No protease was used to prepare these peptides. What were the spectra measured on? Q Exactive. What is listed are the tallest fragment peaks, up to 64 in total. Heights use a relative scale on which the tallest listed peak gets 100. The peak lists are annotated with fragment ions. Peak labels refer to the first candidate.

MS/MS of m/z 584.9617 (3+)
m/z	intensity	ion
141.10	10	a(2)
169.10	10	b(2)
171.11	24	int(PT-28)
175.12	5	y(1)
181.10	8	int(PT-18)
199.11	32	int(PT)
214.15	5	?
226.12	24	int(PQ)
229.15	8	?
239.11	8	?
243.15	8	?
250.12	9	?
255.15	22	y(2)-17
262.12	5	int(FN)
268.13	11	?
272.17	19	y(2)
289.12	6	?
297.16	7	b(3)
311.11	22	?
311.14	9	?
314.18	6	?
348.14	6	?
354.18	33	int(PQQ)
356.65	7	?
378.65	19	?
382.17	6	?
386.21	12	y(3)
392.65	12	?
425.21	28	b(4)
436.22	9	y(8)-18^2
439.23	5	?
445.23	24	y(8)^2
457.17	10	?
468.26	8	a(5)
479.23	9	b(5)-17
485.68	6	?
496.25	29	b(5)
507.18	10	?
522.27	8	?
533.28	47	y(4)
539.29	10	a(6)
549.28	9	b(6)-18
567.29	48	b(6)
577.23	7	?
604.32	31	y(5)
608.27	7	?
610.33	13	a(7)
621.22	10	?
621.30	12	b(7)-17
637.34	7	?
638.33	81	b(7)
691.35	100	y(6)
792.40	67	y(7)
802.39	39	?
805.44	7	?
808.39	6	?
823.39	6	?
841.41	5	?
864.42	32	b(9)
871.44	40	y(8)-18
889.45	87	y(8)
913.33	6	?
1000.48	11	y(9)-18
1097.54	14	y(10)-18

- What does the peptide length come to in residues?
  17 amino acid residues.

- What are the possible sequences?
  APQQAAAPEPTSAFNPR
P(correct): 0.99